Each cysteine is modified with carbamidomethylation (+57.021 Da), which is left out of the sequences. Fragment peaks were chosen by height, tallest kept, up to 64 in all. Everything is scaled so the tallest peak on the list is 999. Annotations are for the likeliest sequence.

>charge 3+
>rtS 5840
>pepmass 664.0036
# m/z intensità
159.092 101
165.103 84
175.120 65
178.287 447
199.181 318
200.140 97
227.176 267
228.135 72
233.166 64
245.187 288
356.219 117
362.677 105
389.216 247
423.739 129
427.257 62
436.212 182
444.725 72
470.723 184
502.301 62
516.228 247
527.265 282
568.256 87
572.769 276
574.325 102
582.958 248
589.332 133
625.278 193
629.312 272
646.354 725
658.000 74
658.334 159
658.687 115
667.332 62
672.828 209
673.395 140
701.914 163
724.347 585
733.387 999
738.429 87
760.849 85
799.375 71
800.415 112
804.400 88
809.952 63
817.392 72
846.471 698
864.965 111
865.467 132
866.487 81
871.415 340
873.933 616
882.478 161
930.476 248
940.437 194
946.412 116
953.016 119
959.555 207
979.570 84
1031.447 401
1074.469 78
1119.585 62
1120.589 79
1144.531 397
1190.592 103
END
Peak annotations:
389.216  y3 +NQK
502.301  y4 +L
589.332  y5 +S
646.354  y6 +G
733.387  y7 +S
846.471  y8 +L
423.739  y8++
959.555  y9 +I
1119.585  y10 +C
568.256  b5
625.278  b6 +G
724.347  b7 +V
362.677  b7++
871.415  b8 +F
436.212  b8++
1031.447  b9 +C
516.228  b9++
1144.531  b10 +I
572.769  b10++
629.312  b11++ +L
672.828  b12++ +S
658.000  prec-H2O+++
658.334  prec-NH3+++
199.181  int(IL-CO)
200.140  int(LN-CO)
227.176  int(IL)
228.135  int(LN)
1120.589  y10 13C
Sequence: HADLMGVFCILSGSLNQK
P(correct): 0.99
Alternative assignments: none
Modifications: only the fixed ones
Calculated mass: 1988.9812 Da
Error: +3.9 ppm
Cleavages seen: 11 of 17
Species: Escherichia coli
Order not fixed by the main ion series: H1-M5, N16-K18

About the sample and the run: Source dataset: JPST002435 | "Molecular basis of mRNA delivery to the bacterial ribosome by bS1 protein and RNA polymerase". Material from Escherichia coli was analysed. Sample conditions: fraction: peptide SEC fraction 9. For digestion, trypsin was used. Fragment spectra were generated by HCD and measured on Orbitrap Fusion Lumos.